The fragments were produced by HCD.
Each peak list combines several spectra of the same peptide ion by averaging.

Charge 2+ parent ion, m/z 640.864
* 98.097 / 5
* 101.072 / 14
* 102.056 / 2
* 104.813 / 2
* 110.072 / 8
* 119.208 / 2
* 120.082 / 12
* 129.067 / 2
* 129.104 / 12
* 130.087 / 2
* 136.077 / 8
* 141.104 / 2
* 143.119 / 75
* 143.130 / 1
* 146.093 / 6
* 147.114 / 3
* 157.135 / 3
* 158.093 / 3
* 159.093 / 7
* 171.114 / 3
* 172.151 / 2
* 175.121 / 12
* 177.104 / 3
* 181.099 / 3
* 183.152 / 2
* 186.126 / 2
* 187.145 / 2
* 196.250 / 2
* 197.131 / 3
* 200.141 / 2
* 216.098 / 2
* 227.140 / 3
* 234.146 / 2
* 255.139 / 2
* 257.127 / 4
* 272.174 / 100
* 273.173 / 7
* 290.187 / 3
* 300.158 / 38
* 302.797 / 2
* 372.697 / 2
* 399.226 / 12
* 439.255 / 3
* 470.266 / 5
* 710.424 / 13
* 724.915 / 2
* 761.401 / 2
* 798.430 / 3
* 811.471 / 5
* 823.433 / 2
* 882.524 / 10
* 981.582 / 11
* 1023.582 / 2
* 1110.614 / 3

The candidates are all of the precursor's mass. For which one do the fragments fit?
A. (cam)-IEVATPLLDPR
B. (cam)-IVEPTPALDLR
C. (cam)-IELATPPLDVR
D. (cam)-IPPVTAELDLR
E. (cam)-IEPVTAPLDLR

Choice A ((cam)-IEVATPLLDPR).

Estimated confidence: secure
Ion assignments: 272.174 -> y2, 143.119 -> a1, 300.158 -> b2, 710.424 -> y6, 399.226 -> b3, 175.121 -> y1, 981.582 -> y9, 882.524 -> y8, 273.173 -> y2 isotope, 811.471 -> y7, 470.266 -> b4, 171.114 -> b1, 439.255 -> PLLD internal, 158.093 -> y1-NH3, 1110.614 -> y10, 102.056 -> imm. E